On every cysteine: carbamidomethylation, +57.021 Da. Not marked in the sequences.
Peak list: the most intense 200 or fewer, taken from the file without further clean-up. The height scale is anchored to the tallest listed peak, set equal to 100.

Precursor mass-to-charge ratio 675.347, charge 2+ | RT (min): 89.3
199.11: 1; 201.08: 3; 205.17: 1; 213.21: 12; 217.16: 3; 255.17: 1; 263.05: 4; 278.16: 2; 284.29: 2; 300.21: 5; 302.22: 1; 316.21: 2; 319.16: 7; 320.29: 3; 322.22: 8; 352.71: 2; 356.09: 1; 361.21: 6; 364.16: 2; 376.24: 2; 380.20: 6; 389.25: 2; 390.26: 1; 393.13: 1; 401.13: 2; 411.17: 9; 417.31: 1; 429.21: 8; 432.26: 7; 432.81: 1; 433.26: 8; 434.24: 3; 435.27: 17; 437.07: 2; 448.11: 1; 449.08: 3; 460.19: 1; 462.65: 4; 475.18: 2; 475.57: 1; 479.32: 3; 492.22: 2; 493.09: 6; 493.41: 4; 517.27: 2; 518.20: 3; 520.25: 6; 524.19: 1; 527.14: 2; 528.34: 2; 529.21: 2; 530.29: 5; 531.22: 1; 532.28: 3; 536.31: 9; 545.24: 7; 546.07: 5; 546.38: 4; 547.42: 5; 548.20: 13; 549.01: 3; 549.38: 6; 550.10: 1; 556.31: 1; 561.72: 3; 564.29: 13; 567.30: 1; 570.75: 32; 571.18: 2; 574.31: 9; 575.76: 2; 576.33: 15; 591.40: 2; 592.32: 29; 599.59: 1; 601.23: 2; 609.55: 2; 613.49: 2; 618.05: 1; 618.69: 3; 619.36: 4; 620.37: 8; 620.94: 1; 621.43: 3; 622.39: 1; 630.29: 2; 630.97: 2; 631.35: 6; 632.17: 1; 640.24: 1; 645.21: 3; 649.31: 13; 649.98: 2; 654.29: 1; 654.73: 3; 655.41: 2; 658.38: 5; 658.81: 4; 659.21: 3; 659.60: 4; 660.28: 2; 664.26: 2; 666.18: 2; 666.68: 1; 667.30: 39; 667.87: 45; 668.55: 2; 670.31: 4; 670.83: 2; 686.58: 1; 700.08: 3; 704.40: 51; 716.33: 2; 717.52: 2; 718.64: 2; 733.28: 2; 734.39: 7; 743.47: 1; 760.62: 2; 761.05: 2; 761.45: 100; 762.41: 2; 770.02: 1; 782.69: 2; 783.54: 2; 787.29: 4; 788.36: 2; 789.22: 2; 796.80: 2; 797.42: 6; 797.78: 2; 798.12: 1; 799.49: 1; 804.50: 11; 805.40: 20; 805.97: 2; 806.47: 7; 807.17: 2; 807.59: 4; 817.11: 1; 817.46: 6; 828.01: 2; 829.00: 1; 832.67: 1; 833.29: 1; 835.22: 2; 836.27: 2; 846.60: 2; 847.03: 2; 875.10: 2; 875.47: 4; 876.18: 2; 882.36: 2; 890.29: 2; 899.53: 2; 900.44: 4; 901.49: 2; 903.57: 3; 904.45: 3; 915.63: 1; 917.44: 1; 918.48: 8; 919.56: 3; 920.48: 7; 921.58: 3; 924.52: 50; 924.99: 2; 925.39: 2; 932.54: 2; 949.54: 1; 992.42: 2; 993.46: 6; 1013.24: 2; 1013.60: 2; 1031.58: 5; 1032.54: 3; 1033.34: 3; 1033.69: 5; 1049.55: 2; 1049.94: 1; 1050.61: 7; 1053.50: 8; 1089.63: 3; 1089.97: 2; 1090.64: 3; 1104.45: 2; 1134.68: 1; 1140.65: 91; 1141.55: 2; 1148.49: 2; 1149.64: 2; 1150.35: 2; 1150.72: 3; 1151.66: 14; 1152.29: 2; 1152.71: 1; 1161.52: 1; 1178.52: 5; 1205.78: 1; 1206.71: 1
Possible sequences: {"AETGGEFLLLDGK": "90%"}
PTMs: none
Calculated mass: 1348.6874 Da
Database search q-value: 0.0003
Protein's organism: Prymnesium parvum
Observed mass: 1348.679 Da
Residues whose order the peaks leave open: A1-E2, T3-F7, D11-K13
Fragment ions:
  201.08 b2
  319.16 y3
  432.26 y4
  658.38 y6
  667.30 prec-17^2
  805.40 b8 or y7
  900.44 b9-18
  901.49 b9-18+i
  918.48 b9
  919.56 b9+i
  1013.60 b10-18

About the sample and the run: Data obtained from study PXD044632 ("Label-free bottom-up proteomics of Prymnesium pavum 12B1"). The sample derives from Prymnesium parvum. The sample: strain: 12B1; material: lyophilized cell pellet; extract: tryptic peptides (urea/SDS lysate). Proteolysis was carried out with trypsin. Spectra were recorded on Orbitrap Fusion using CID fragmentation. Fragments were measured at unit resolution, so match them within 0.5 m/z.